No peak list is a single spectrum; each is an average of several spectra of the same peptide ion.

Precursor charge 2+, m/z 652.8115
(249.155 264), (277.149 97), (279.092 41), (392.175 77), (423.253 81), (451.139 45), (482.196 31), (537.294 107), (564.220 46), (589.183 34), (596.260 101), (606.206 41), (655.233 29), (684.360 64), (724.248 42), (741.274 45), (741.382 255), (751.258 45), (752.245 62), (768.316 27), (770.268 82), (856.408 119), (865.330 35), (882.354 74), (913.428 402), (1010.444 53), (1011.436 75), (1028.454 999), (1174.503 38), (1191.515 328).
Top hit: IYDGDGFNYIK, 99%
Modifications: none; Molecular formula: C61H85N13O19; Monoisotopic mass: 1303.6085 Da; Explained intensity: 88%; Bonds covered: 8 of 10; From protein: 2,3-bisphosphoglycerate-independent phosphoglycerate mutase (P30792); Location: 110-120
Identified fragments:
423.253 y3
537.294 y4
684.360 y5
741.382 y6
856.408 y7
913.428 y8
1028.454 y9
1191.515 y10
596.260 y10++
277.149 b2
392.175 b3
564.220 b5
882.354 b8
1010.444 y9-H2O
1011.436 y9-NH3
865.330 b8-NH3
249.155 a2
279.092 int. YD
451.139 int. YDGD
482.196 int. GFNY

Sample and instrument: The sample was obtained from Zea mays. Note that fragmentation was by CID.